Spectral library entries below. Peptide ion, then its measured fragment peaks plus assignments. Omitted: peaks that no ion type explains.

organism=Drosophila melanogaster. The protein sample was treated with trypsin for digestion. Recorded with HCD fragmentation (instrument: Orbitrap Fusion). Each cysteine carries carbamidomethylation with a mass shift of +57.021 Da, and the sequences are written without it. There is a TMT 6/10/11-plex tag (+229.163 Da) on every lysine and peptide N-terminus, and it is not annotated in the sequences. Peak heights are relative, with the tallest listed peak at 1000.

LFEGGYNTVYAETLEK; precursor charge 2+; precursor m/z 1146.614
<pre>
120.081 <39> <Imm-F>
136.076 <102> <Imm-Y>
216.097 <31> <int. NT>
230.169 <1000> <whole tag>
235.107 <43> <int. YA>
277.118 <20> <int. FE>
315.259 <285> <a(1)>
343.254 <442> <b(1)>
376.275 <399> <y(1)>
462.327 <71> <a(2)>
487.310 <21> <y(2)-H2O>
490.322 <229> <b(2)>
505.318 <223> <y(2)>
591.370 <106> <a(3)>
618.402 <145> <y(3)>
619.365 <240> <b(3)>
676.387 <90> <b(4)>
705.413 <28> <a(5)>
719.449 <205> <y(4)>
733.408 <154> <b(5)>
830.486 <27> <y(5)-H2O>
848.494 <80> <y(5)>
849.495 <86> <y(5) 13C>
868.475 <133> <a(6)>
896.472 <101> <b(6)>
919.531 <154> <y(6)>
1010.513 <145> <b(7)>
1065.570 <26> <y(7)-NH3>
1082.594 <209> <y(7)>
1093.553 <71> <b(8)-H2O>
1111.562 <166> <b(8)>
1112.563 <196> <b(8) 13C>
1138.106 <47> <precursor-NH3++>
1181.665 <80> <y(8)>
1192.619 <51> <b(9)-H2O>
1210.631 <149> <b(9)>
1282.710 <25> <y(9)>
1283.708 <37> <y(9) 13C>
1373.695 <67> <b(10)>
1396.746 <39> <y(10)>
1397.753 <51> <y(10) 13C>
1444.730 <39> <b(11)>
1573.770 <22> <b(12)>
1673.859 <27> <y(13)>
1770.887 <27> <b(14)-NH3>
1802.897 <35> <y(14)>
</pre>
Est. probability: 0.99

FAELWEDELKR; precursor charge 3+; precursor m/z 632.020
<pre>
112.087 <103> <Imm-R-NH3>
120.081 <296> <Imm-F>
158.092 <70> <y(1)-NH3>
159.091 <821> <Imm-W>
175.119 <669> <y(1)>
201.087 <146> <int. AE>
230.170 <989> <whole tag>
314.171 <60> <int. AEL>
323.234 <213> <y(3)++>
349.243 <115> <a(1)>
377.238 <317> <b(1)>
378.749 <72> <y(4)-H2O++>
387.755 <778> <y(4)++>
420.280 <73> <a(2)>
436.756 <43> <y(5)-NH3++>
445.269 <223> <y(5)++>
448.275 <256> <b(2)>
509.794 <46> <y(6)++>
515.350 <204> <y(2)-NH3>
532.376 <45> <y(2)>
549.323 <164> <a(3)>
577.318 <1000> <b(3)>
600.391 <41> <int. ELK>
602.830 <133> <y(7)++>
628.434 <93> <y(3)-NH3>
645.460 <117> <y(3)>
659.372 <216> <y(8)++>
662.406 <104> <a(4)>
690.401 <672> <b(4)>
723.893 <96> <y(9)++>
757.475 <85> <y(4)-NH3>
759.410 <244> <y(10)++>
774.503 <106> <y(4)>
848.482 <105> <a(5)>
872.502 <105> <y(5)-NH3>
876.476 <204> <b(5)>
889.529 <94> <y(5)>
1001.544 <138> <y(6)-NH3>
1005.525 <123> <b(6)>
1018.575 <184> <y(6)>
1120.551 <259> <b(7)>
1187.623 <75> <y(7)-NH3>
1204.652 <201> <y(7)>
1221.598 <51> <a(8)>
1249.593 <129> <b(8)>
1317.734 <139> <y(8)>
1446.769 <62> <y(9)>
1517.812 <78> <y(10)>
</pre>
Est. probability: 0.99

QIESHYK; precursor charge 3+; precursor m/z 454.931
<pre>
110.071 <1000> <Imm-H>
136.075 <148> <Imm-Y>
197.103 <53> <int. SH-CO>
225.098 <45> <int. SH>
230.169 <383> <whole tag>
273.134 <29> <int. HY-CO>
301.129 <20> <int. HY>
330.233 <85> <a(1)>
338.702 <51> <y(3)++>
358.228 <297> <b(1)>
376.275 <476> <y(1)>
412.724 <25> <b(5)++>
443.318 <44> <a(2)>
471.313 <176> <b(2)>
539.338 <530> <y(2)>
572.360 <58> <a(3)>
600.355 <345> <b(3)>
659.393 <100> <a(4)>
669.377 <117> <b(4)-H2O>
676.396 <42> <y(3)>
687.387 <199> <b(4)>
</pre>
Est. probability: 0.99

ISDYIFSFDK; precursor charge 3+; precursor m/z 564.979
<pre>
120.081 <1000> <Imm-F>
136.075 <115> <Imm-Y>
230.170 <100> <whole tag>
343.255 <69> <b(1)>
376.275 <236> <y(1)>
491.302 <272> <y(2)>
545.313 <559> <b(3)>
638.370 <56> <y(3)>
680.381 <107> <a(4)>
708.375 <474> <b(4)>
725.403 <191> <y(4)>
821.460 <128> <b(5)>
</pre>
Est. probability: 0.99

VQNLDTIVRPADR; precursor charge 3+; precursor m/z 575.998
<pre>
112.087 <177> <Imm-R-NH3>
157.108 <41> <y(1)-H2O>
158.092 <118> <y(1)-NH3>
169.097 <47> <int. PA>
175.119 <1000> <y(1)>
187.144 <153> <int. TI-CO>
215.138 <99> <int. TI>
228.134 <55> <int. NL>
229.621 <44> <y(4)++>
230.169 <528> <whole tag>
243.108 <41> <int. QN>
273.119 <39> <y(2)-NH3>
299.158 <42> <y(5)-NH3++>
301.243 <119> <a(1)>
329.238 <195> <b(1)>
440.225 <66> <y(4)-H2O>
441.209 <70> <y(4)-NH3>
457.296 <261> <b(2)>
458.235 <419> <y(4)>
464.271 <643> <y(8)++>
543.345 <65> <a(3)>
554.308 <38> <b(3)-NH3>
571.339 <372> <b(3)>
597.309 <121> <y(5)-NH3>
634.879 <47> <b(9)++>
635.349 <44> <y(11)++>
684.426 <52> <b(4)>
696.378 <307> <y(6)-NH3>
699.377 <67> <y(12)++>
776.439 <110> <b(12)++>
799.451 <444> <b(5)>
809.462 <84> <y(7)-NH3>
882.487 <53> <b(6)-H2O>
900.497 <144> <b(6)>
910.512 <100> <y(8)-NH3>
1025.538 <88> <y(9)-NH3>
</pre>
Est. probability: 0.99

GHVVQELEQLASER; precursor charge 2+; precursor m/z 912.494
<pre>
110.071 <284> <Imm-H>
112.087 <106> <Imm-R-NH3>
158.092 <93> <y(1)-NH3>
175.119 <401> <y(1)>
230.170 <1000> <whole tag>
287.191 <128> <b(1)>
396.256 <214> <a(2)>
424.250 <666> <b(2)>
495.324 <131> <a(3)>
523.320 <386> <b(3)>
561.311 <192> <b(8)++>
622.388 <165> <b(4)>
625.340 <148> <b(9)++>
703.373 <230> <y(6)>
722.448 <90> <a(5)>
750.445 <109> <b(5)>
832.419 <93> <y(7)>
851.490 <94> <a(6)>
879.486 <234> <b(6)>
945.498 <160> <y(8)>
964.580 <100> <a(7)>
992.573 <93> <b(7)>
1074.552 <87> <y(9)>
1121.623 <123> <b(8)>
1202.602 <210> <y(10)>
1249.670 <120> <b(9)>
1301.667 <471> <y(11)>
1400.737 <248> <y(12)>
1537.800 <90> <y(13)>
</pre>
Est. probability: 0.99